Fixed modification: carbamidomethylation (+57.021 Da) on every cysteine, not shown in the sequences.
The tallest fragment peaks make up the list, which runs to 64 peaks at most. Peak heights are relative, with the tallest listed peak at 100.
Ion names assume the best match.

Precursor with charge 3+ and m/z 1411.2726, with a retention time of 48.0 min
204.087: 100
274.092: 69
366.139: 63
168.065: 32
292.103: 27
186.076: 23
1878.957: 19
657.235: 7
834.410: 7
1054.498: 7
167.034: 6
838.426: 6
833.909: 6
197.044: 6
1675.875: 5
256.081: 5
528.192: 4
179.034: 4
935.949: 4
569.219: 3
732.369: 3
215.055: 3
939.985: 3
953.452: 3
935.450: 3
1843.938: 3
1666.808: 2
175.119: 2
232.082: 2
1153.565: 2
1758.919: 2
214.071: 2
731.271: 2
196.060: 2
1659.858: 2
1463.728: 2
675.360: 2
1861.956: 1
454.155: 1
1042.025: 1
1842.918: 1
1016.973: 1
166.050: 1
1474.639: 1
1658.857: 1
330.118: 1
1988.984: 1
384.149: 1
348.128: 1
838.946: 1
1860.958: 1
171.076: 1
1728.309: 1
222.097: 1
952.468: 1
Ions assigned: y(1)+ +R 175.119; y(5)+ 675.360; y(6)+ +Y 838.426; y(7)+ +D 953.452; y(8)+ +T 1054.498; y(9)+ +V 1153.565; y(12)+ +PVN 1463.728; y(12)++ 732.369; oxonium HexNAc-2H2O 168.065; oxonium HexNAc-H2O 186.076; oxonium HexNAc 204.087; oxonium HexHexNAc 366.139; oxonium Hex2HexNAc 528.192; Y1++ 939.985; Y0+ 1675.875; Y1+ 1878.957
Proposed sequence: VLPVNVTDYCQLVR plus an N-glycan near 2556 Da; its composition is open - 90%

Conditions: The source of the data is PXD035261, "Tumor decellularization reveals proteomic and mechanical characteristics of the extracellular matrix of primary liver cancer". The origin of the sample is Homo sapiens. Protease: trypsin. Instrument = Orbitrap Fusion Lumos; fragmentation = HCD.